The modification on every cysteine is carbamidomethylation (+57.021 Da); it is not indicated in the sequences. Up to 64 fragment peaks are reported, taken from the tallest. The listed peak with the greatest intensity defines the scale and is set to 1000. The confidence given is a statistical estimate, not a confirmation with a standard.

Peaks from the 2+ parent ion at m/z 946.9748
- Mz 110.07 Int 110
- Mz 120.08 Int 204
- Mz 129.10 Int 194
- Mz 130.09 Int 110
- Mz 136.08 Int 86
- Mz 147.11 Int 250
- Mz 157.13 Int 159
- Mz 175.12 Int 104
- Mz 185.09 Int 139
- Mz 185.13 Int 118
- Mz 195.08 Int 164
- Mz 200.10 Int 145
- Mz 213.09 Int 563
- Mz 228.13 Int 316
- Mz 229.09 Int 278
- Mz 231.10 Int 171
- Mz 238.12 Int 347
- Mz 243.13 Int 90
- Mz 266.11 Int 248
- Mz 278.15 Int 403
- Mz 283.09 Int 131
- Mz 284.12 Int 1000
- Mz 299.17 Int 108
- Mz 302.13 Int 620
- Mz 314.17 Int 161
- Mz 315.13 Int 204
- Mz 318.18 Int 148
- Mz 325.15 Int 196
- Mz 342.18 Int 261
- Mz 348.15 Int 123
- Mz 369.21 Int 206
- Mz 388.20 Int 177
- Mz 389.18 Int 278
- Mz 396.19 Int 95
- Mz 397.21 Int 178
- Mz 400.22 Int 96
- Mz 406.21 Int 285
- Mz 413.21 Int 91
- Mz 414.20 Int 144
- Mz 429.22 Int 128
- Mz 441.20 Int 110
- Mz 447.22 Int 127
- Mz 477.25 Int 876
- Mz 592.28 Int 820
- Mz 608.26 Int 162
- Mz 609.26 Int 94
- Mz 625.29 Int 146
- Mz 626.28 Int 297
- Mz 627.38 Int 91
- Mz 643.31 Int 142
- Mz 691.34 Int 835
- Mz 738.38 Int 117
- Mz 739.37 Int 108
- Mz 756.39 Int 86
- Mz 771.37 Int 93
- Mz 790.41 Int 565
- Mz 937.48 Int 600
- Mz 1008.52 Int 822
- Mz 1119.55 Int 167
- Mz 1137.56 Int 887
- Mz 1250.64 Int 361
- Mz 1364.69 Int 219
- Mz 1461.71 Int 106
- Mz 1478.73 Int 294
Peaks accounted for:
147.11,y1 +K
278.15,y2 +M
406.21,y3 +Q
477.25,y4 +A
592.28,y5 +D
691.34,y6 +V
790.41,y7 +V
937.48,y8 +F
1008.52,y9 +A
1137.56,y10 +E
1250.64,y11 +L
1364.69,y12 +N
1478.73,y13 +N
231.10,b2 +ET
302.13,b3 +A
643.31,b6 +LNN
756.39,b7 +L
129.10,y1-18
130.09,y1-17
388.20,y3-18
389.18,y3-17
1119.55,y10-18
1461.71,y13-17
213.09,b2-18
284.12,b3-18
397.21,b4-18
625.29,b6-18
626.28,b6-17
738.38,b7-18
157.13,internal-AL-28
185.13,internal-AL
200.10,internal-AQ
228.13,internal-LN
229.09,internal-NN
243.13,internal-LE
299.17,internal-ALN
314.17,internal-LEA
315.13,internal-DAQ
318.18,internal-AFV
342.18,internal-LNN
348.15,internal-EAF
400.22,internal-TALN
414.20,internal-VDAQ
447.22,internal-EAFV
120.08,immonium F
Proposed peptide: ETALNNLEAFVVDAQMK
Reliability: very strong
Matched intensity: 84% | Cleavages seen: 15 of 16 | Measured neutral mass: 1891.935 Da

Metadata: The study's record names Spodoptera frugiperda and Trichoplusia ni. Conditions of this sample: strain: Sf21; material: cells; extract: tryptic peptides, high pH reversed-phase prefractionated; method: MaxQuant Andromeda peak list, HCD FTMS. Cleaved with trypsin. Where isotope peaks gave a fragment's charge, it was converted to its singly charged m/z.